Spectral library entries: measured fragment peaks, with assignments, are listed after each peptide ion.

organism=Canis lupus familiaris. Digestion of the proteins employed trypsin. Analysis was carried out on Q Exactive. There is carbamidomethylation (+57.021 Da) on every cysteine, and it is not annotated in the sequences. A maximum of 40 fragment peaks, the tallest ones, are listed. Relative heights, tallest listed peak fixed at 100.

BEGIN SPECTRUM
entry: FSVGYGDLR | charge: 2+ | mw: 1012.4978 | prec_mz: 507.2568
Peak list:
103.055   3
110.072   9
120.081   100 (F immonium)
129.103   6 (int VG-CO)
130.087   2
133.087   3
136.076   16 (Y immonium)
143.119   2
157.098   3 (int VG)
158.093   3 (y1-NH3)
159.092   3
159.113   9 (int SV-CO)
162.092   8
167.055   3
171.138   3
173.128   2
175.119   19 (y1)
178.065   2
187.108   2 (int SV)
187.144   3
193.098   3
207.113   26 (a2)
215.569   2
217.097   12 (b2-H2O)
235.108   15 (b2)
271.177   2 (y2-NH3)
288.171   2
288.203   71 (y2)
303.058   2
316.166   3 (b3-H2O)
393.139   2 (int GYGD)
407.232   2
420.993   2
460.253   3 (y4)
603.307   3
623.312   9 (y5)
663.302   2 (y6-NH3)
680.335   35 (y6)
779.405   20 (y7)
866.440   15 (y8)
END SPECTRUM
Match confidence: 0.99